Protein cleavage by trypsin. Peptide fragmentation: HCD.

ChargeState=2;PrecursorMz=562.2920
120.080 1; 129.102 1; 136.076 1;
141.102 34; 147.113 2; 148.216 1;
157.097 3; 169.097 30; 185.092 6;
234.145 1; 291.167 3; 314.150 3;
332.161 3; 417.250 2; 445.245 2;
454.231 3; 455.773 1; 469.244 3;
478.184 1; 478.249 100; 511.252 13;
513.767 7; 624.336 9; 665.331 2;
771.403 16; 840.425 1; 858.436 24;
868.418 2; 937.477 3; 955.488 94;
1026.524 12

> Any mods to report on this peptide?
Negative.

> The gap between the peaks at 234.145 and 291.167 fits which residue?
The residue mass of glycine (G) is 57.021, which matches the gap of 57.022.

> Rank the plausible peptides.
PAPSFIGYGSK (99%)

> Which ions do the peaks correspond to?
478.25 = y(9) 2+, 955.49 = y(9), 141.10 = a(2), 169.10 = b(2), 858.44 = y(8), 771.40 = y(7), 511.25 = y(5), 1026.52 = y(10), 624.34 = y(6), 513.77 = y(10) 2+, 185.09 = int PS, 332.16 = int PSF, 937.48 = y(9)-H2O, 291.17 = y(3), 454.23 = y(4), 157.10 = int PS-CO, 469.24 = y(9)-H2O 2+, 314.15 = int PSF-H2O, 445.25 = int PSFI, 147.11 = y(1), 665.33 = int PSFIGY, 120.08 = immonium F, 234.15 = y(2), 129.10 = y(1)-H2O, 840.43 = y(8)-H2O, 136.08 = immonium Y

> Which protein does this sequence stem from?
Phosphogluconate dehydrogenase (Rt10032_c02g0622, A0A511K9D0, Rhodotorula toruloides), residues 225 to 235 (other genes whose proteins hold it: 2).

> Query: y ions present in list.
y1, y2, y3, y4, y5, y6, y7, y8, y9 and y10.